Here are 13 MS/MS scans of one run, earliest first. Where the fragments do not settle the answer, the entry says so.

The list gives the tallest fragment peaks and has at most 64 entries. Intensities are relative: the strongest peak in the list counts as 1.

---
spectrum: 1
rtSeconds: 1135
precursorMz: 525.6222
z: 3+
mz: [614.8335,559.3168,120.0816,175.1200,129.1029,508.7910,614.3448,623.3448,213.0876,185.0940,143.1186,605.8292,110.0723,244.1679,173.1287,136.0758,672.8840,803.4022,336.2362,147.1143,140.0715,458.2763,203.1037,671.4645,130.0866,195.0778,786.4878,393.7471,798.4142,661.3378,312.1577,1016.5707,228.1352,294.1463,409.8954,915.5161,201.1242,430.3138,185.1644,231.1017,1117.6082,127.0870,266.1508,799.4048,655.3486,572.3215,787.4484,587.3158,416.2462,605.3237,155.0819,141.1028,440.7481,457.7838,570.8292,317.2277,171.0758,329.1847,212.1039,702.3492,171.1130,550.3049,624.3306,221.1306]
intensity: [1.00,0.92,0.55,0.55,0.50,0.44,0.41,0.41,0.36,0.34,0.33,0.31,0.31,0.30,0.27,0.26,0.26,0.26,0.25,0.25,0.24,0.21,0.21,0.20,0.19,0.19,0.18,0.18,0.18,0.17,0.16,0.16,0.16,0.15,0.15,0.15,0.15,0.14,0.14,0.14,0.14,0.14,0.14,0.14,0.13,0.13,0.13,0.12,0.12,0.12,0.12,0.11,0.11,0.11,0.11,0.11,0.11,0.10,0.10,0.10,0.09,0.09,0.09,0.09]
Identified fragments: y1 (175.12); y2 (317.23); y3 (430.31); y5 (671.46); y5^2 (336.24); y6 (786.49); y6^2 (393.75); y7 (915.52); y8 (1016.57); y8^2 (508.79); y9 (1117.61); y9^2 (559.32); y10^2 (623.34); y11^2 (672.88); b2 (231.10); y9-H2O^2 (550.30); y10-H2O^2 (614.34); y10-NH3^2 (614.83); b2-H2O (213.09); b3-H2O (312.16); a2 (203.10); internal TV-CO (173.13); internal TV (201.12); internal VQ (228.14); internal TVQ (329.18)
Interpretation: ETVQTTEDQILK[Methyl]R 90%
Mods: methylation on K12
Matched intensity: 49%
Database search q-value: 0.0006

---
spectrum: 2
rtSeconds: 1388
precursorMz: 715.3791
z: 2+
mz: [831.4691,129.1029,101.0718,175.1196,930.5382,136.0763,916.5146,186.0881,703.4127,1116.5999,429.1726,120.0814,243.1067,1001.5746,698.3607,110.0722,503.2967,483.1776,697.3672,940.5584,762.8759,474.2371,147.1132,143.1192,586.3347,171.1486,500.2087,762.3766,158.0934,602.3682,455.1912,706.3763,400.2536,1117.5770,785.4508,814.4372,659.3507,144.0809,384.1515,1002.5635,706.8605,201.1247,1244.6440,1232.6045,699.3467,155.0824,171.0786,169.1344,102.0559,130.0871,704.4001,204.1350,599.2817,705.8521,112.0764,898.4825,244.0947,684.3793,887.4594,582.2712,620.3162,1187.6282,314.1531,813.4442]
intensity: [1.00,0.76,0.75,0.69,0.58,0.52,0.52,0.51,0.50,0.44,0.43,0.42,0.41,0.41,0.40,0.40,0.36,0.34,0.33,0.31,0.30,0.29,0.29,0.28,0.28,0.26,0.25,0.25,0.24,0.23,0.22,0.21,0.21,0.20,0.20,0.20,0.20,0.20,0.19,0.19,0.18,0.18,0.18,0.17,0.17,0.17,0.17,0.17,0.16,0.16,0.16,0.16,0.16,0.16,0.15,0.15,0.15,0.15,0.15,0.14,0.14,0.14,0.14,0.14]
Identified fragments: y1 (175.12); y5 (503.30); y6 (602.37); y7 (703.41); y8 (831.47); y9 (930.54); y10 (1001.57); y11 (1116.60); y12 (1187.63); y13 (1244.64); b2 (186.09); b3 (243.11); b5 (429.17); b6 (500.21); b7 (599.28); y8-H2O (813.44); y8-NH3 (814.44); a1 (101.07); a2 (158.09); precursor-H2O^2 (706.38); precursor-NH3^2 (706.86); internal TV (201.12); internal GAD (244.09)
Interpretation: [Carbamidomethyl]-AGGADAVQTVTGGLR 75% / anything else 25%

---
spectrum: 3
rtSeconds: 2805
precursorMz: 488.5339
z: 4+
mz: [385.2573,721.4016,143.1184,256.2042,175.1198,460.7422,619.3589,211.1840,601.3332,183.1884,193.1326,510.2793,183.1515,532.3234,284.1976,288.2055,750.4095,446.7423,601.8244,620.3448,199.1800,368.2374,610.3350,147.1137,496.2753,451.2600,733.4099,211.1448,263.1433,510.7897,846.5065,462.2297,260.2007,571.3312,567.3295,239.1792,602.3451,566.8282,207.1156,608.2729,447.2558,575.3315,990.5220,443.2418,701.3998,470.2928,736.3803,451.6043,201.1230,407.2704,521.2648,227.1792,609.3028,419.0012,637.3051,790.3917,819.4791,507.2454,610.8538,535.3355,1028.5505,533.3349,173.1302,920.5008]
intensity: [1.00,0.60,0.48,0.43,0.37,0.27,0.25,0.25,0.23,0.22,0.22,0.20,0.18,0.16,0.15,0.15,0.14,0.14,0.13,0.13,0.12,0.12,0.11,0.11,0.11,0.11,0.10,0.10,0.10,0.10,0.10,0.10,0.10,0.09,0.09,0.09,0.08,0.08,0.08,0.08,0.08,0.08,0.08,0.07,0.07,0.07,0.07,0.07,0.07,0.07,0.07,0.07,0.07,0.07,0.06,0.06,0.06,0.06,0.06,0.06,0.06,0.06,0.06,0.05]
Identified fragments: y1 (175.12); y2 (288.21); y3 (385.26); y3^2 (193.13); y4 (532.32); y5 (619.36); y7 (819.48); b2 (284.20); b7^2 (460.74); b8^2 (510.28); b9^2 (566.83); b10^2 (610.34); b10-H2O^2 (601.33); b10-NH3^2 (601.82); b12-H2O^2 (701.40); a1 (143.12); a2 (256.20); internal LS-CO (173.13); internal PI-CO (183.15); internal LS (201.12); internal PI (211.14); b9^2 M+1 (567.33)
Interpretation: [Carbamidomethyl]-IIKPC[Carbamidomethyl]NHVLSLSFPIR 60% / IIKPC[Carbamidomethyl]NH[Carbamidomethyl]VLSLSFPIR 15% / anything else 25%
Same sequence; the site is what is uncertain.

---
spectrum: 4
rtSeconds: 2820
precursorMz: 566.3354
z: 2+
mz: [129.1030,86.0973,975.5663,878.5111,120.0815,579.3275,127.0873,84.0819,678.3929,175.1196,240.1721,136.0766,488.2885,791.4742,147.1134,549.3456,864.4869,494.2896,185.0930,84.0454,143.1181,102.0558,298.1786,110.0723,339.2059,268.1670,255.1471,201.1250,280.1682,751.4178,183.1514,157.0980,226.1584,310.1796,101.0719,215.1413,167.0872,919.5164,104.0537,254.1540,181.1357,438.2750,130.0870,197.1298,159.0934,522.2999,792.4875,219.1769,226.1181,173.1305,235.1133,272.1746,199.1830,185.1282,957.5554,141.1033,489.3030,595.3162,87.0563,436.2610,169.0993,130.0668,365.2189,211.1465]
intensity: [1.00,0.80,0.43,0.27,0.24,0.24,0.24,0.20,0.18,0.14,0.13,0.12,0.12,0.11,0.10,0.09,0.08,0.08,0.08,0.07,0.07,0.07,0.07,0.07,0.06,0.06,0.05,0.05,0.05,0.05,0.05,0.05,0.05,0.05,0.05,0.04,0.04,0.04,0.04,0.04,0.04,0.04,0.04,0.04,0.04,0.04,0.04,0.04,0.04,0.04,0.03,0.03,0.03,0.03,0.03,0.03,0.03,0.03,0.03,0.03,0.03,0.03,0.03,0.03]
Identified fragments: y1 (175.12); y4 (522.30); y5 (579.33); y6 (678.39); y7 (791.47); y8 (878.51); y9 (975.57); y9^2 (488.29); b1 (157.10); b2 (254.15); b9 (957.56); b4-H2O (436.26); a1 (129.10); a2 (226.16); internal SL-CO (173.13); internal PS (185.09); internal SL (201.13); internal PSL-H2O (280.17); internal PSL (298.18); immonium L/I (86.10); immonium F (120.08)
Interpretation: [Carbamidomethyl]-VPSLVGSFIR 90%
Mods: carbamidomethylation on the N-terminus
Matched intensity: 62%
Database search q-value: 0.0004

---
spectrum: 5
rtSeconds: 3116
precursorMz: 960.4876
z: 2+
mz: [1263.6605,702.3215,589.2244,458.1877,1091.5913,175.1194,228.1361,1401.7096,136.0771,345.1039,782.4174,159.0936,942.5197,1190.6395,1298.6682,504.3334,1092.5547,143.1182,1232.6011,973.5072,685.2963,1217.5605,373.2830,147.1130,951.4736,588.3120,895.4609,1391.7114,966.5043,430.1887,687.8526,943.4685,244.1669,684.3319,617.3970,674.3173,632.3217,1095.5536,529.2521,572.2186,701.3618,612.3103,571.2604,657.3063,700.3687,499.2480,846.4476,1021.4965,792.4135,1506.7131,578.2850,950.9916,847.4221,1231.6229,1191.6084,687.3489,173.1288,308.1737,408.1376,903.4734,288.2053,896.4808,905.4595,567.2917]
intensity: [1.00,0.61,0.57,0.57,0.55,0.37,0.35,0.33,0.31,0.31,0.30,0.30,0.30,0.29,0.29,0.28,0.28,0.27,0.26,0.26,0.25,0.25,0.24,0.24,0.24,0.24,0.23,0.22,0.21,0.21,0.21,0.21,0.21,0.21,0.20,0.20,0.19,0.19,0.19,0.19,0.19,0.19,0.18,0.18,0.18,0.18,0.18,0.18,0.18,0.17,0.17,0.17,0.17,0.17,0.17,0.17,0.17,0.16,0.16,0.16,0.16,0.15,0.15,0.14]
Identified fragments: y1 (175.12); y2 (288.21); y5 (782.42); y8 (1095.55); y10 (1263.66); y10^2 (632.32); y11 (1391.71); b2 (228.14); b5 (657.31); y11-H2O^2 (687.35); y11-NH3^2 (687.85); precursor-H2O^2 (951.47); immonium W (159.09)
Interpretation: INWDQPAEAIH[Carbamidomethyl]NWIR 65% / anything else 35%

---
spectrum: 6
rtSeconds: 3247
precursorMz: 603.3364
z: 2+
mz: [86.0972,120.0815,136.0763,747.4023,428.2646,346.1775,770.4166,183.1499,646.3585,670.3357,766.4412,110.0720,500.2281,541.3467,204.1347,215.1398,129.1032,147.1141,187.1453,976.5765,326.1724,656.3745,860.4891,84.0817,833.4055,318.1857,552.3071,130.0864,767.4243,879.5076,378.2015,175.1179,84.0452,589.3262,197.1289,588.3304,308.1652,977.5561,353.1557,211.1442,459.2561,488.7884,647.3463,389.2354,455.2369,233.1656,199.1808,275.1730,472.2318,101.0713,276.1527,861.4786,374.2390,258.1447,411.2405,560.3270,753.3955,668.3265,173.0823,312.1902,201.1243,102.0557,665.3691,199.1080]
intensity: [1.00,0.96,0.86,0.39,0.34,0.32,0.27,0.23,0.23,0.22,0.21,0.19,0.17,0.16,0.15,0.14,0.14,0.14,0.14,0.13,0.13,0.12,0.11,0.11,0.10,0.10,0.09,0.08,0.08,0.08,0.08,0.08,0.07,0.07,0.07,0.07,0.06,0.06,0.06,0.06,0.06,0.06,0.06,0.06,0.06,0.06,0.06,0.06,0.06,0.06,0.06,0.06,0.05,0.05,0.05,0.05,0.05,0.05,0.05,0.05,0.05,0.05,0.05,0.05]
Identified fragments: y1 (147.11); y2 (204.13); y4 (374.24); y7 (589.33); y8 (646.36); y9 (747.40); y10 (860.49); b2 (199.11); b3 (346.18); b4 (459.26); y1-H2O (129.10); y1-NH3 (130.09); y6-NH3^2 (258.14); a3 (318.19); internal IT-CO (187.15); internal IT-H2O (197.13); internal IT (215.14); immonium K-NH3 (84.08); immonium L/I (86.10); immonium F (120.08)
Interpretation: [Formyl]-VAFITGGGTGLGK 85% / anything else 15%
Mods: formylation on the N-terminus
Matched intensity: 47%
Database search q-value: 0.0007

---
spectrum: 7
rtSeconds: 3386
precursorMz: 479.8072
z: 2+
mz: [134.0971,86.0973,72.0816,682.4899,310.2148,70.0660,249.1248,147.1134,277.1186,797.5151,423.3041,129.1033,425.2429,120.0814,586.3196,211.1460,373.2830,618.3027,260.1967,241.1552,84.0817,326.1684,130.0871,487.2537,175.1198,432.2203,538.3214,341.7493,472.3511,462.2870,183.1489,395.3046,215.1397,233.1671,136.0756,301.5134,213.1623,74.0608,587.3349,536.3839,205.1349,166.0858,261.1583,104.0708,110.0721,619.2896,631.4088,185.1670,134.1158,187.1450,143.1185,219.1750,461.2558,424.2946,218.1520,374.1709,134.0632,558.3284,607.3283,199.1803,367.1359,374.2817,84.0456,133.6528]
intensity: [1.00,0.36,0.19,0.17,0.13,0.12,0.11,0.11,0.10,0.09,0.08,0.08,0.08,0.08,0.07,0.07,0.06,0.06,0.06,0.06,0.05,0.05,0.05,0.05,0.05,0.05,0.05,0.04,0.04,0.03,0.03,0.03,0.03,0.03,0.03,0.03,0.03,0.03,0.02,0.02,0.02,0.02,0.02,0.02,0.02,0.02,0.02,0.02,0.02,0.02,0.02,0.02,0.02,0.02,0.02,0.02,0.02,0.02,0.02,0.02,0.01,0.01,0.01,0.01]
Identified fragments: no assignments
Interpretation: none found

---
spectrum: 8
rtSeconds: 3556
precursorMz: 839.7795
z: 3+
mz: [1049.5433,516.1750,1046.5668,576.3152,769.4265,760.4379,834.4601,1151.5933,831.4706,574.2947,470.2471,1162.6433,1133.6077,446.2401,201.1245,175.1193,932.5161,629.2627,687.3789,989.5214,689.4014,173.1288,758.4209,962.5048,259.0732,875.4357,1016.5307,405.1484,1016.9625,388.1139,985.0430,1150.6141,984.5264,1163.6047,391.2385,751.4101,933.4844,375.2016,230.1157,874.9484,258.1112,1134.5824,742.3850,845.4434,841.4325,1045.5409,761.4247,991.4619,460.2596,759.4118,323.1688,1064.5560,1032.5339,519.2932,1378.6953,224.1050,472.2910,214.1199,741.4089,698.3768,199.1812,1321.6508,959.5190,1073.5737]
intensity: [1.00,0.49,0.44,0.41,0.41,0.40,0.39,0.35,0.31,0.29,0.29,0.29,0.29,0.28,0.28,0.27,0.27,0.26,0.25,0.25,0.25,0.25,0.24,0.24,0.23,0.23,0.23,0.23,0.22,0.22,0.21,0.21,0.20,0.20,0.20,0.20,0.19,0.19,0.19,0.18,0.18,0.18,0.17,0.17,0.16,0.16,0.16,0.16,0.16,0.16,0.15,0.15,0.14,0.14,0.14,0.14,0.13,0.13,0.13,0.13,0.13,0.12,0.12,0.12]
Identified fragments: y4 (519.29); y5 (576.32); y6 (689.40); y7 (760.44); y8 (831.47); y9 (932.52); y11 (1046.57); y12 (1133.61); y18^2 (874.95); b7 (698.38); b8 (769.43); b3-H2O (224.11); b4-H2O (323.17); b5-H2O (470.25); b8-H2O (751.41); b21-H2O^2 (962.50); a3 (214.12); internal GTA (230.12)
Interpretation: GPSVFPLAPSSK[Formyl]STSGGTAALGC[Carbamidomethyl]LVK 40% / anything else 60%

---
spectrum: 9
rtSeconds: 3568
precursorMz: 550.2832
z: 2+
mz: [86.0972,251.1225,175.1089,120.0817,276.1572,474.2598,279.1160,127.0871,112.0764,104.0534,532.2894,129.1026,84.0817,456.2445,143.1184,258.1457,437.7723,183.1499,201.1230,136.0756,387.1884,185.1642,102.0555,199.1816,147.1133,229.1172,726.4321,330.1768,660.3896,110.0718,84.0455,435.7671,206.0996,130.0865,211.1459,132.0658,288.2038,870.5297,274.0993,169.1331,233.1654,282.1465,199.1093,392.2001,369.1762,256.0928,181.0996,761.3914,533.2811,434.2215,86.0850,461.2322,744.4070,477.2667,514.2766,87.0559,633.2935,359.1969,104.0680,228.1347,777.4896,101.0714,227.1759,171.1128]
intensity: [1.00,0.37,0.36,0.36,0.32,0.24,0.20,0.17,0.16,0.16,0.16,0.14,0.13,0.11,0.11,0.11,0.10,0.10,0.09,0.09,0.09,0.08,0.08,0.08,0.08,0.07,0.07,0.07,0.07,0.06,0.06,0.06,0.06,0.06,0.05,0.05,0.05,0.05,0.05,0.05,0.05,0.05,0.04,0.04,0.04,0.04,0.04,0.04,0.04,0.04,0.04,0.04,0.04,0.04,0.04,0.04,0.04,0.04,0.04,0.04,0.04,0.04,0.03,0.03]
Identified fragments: y1 (175.11); y2 (276.16); y4 (474.26); b2 (279.12); b3 (392.20); y2-H2O (258.15); y3-H2O (359.20); y4-H2O (456.24); y4-NH3^2 (229.12); a2 (251.12); internal PT-CO (171.11); internal PT-H2O (181.10); internal PT (199.11); internal LS (201.12); immonium L/I (86.10); immonium M (104.05); immonium F (120.08)
Interpretation: MFLSFPTTK[Formyl] 55% / MFLSFPTT[Formyl]K 35%
Same sequence; the site is what is uncertain.

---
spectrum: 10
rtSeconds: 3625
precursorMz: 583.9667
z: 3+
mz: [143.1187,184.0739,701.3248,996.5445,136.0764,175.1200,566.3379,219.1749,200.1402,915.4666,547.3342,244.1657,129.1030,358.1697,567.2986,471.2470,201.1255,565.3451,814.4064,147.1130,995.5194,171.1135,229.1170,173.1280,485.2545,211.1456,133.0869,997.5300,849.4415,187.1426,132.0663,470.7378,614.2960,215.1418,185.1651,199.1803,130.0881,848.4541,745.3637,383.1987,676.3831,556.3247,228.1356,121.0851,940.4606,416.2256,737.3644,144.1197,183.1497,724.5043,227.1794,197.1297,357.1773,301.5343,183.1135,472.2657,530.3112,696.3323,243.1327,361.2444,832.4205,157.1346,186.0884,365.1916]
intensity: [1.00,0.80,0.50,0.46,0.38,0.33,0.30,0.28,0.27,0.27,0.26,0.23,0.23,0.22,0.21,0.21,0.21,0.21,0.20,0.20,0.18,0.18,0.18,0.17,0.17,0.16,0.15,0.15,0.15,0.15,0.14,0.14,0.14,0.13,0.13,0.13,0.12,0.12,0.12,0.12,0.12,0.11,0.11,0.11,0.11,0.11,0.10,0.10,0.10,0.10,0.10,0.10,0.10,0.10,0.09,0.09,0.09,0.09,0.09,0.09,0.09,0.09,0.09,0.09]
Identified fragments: y1 (175.12); y3 (485.25); y3^2 (243.13); y4 (614.30); y5 (701.32); y6 (814.41); y7 (915.47); b4-H2O (383.20); immonium Y (136.08)
Interpretation: EASIYTGITLSEYFR 90%
Mods: none
Matched intensity: 18%

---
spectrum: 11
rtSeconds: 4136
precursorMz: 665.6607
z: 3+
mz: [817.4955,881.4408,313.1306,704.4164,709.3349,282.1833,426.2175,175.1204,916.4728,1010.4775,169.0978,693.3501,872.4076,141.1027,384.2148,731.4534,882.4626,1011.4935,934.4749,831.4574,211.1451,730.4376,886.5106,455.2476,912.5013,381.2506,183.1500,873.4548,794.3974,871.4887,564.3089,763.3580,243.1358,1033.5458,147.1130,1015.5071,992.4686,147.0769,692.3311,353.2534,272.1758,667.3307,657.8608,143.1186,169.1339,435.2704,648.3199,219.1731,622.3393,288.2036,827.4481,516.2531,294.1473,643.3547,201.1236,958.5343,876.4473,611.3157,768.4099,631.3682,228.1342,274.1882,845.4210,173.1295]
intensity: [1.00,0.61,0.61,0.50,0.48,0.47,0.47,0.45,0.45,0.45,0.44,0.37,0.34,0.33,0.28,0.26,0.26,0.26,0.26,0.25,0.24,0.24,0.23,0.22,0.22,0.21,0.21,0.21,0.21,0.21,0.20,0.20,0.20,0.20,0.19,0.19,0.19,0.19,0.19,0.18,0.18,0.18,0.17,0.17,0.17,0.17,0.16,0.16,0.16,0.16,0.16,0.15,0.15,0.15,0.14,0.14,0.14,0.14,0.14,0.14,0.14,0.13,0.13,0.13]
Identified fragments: y1 (175.12); y2 (288.20); y3 (435.27); y4 (564.31); y5 (693.35); y6 (794.40); y7 (881.44); y8 (1010.48); b2 (313.13); b3 (426.22); b6 (709.33); b7 (872.41); y8-H2O (992.47); y11-H2O^2 (692.33); internal IPA (282.18)
Interpretation: [Formyl]-HFIPADYLESTEEFIR 85% / anything else 15%
Mods: formylation on the N-terminus
Matched intensity: 33%
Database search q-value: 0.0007

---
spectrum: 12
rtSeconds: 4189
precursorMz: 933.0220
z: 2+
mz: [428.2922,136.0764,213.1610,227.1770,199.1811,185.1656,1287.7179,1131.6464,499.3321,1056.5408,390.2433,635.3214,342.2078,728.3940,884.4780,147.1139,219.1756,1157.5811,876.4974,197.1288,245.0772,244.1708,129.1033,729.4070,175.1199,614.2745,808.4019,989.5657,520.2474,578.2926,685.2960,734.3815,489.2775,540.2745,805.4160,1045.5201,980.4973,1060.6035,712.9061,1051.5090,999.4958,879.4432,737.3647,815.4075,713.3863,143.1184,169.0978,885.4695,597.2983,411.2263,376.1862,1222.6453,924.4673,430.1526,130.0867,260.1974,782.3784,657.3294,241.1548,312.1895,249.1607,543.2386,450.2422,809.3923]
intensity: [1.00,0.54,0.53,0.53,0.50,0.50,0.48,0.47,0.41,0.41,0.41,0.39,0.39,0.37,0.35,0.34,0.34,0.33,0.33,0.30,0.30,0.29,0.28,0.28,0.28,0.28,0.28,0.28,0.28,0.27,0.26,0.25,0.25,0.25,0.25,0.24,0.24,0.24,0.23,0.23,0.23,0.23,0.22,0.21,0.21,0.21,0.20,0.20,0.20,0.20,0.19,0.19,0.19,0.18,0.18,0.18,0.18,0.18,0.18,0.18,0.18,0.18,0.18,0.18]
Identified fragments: y1 (175.12); y8 (876.50); y9 (989.57); y10 (1060.60); y11 (1131.65); y13 (1287.72); y14^2 (712.91); b2 (241.15); b3 (312.19); b5 (578.29); b6 (635.32); b7 (734.38); b8 (805.42); y3-NH3 (342.21); a2 (213.16)
Interpretation: [Formyl]-VLAEHGVAALFTAPTAIR 50% / anything else 50%

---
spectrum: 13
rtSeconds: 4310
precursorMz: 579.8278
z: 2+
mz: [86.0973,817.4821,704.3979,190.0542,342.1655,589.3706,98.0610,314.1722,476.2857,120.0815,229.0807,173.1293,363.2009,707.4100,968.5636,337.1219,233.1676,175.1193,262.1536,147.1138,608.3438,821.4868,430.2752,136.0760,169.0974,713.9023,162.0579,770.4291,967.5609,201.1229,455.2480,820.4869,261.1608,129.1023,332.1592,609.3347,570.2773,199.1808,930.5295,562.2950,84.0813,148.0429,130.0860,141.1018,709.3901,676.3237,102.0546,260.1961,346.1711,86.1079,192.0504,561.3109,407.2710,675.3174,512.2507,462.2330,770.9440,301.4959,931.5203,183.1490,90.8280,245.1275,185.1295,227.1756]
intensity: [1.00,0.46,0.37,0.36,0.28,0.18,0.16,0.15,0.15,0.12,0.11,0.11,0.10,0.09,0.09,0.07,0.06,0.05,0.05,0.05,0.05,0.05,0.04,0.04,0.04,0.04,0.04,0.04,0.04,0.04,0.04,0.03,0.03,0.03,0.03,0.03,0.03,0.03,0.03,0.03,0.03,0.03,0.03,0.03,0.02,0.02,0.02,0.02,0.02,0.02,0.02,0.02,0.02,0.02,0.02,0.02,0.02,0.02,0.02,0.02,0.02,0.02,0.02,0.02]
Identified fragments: y1 (175.12); y2 (262.15); y3 (363.20); y4 (476.29); y5 (589.37); y6 (704.40); y7 (817.48); b2 (229.08); b3 (342.17); b4 (455.25); b5 (570.28); y2-NH3 (245.13); y3-NH3 (346.17); a3 (314.17); internal AI (185.13); internal IL-CO (199.18); internal IL (227.18); immonium L/I (86.10); immonium E (102.05)
Interpretation: [Formyl]-EAILDIITSR 90%
Mods: formylation on the N-terminus
Matched intensity: 59%
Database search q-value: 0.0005

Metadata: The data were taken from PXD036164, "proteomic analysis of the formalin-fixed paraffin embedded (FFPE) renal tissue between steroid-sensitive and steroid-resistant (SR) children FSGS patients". The sample was sourced from Homo sapiens. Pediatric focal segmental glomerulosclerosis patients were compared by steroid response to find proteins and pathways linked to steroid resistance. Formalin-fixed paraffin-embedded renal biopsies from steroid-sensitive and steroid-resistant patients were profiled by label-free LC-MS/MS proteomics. FFPE sections deparaffinized (xylene, ethanol series), lysed/reduced/alkylated at 99°C, trypsin digested, C18 desalted; EASY-nLC 1200 C18 75 min gradient on Q Exactive HF-X, DDA, HCD. Conditions of this sample: material: kidney biopsy, formalin-fixed paraffin-embedded; clinical group: focal segmental glomerulosclerosis (children). Proteins were digested with trypsin. The method of fragmentation was HCD.